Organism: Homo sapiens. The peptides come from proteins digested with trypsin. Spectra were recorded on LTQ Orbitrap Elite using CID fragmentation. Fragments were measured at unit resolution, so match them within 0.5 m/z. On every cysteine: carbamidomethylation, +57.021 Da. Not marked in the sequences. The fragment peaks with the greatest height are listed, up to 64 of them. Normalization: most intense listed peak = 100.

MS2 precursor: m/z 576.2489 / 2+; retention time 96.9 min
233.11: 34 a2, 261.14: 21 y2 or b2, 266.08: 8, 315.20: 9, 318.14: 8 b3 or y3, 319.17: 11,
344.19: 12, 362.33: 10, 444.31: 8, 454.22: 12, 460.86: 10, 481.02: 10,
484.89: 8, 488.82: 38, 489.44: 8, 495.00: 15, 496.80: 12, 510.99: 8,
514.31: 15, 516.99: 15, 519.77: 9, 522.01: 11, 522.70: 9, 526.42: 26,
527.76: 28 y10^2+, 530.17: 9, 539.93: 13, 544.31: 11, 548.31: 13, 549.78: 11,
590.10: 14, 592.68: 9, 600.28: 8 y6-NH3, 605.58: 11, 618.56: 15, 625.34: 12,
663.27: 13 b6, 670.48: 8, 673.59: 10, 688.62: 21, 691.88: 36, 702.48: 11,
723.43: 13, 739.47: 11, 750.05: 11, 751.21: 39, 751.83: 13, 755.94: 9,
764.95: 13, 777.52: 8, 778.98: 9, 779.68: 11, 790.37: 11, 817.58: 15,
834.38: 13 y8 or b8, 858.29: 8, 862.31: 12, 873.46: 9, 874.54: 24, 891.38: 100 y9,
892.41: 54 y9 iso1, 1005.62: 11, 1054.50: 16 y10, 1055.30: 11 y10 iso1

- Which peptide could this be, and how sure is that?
  PYGGCQGNGNK (high)

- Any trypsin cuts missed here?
  No, none.

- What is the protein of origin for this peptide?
  Protein AMBP (AMBP, P02760), residues 316 to 326.

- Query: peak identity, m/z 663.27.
  You are looking at b6 at m/z 663.27, which corresponds to the first 6 residues (PYGGCQ), charge 1+.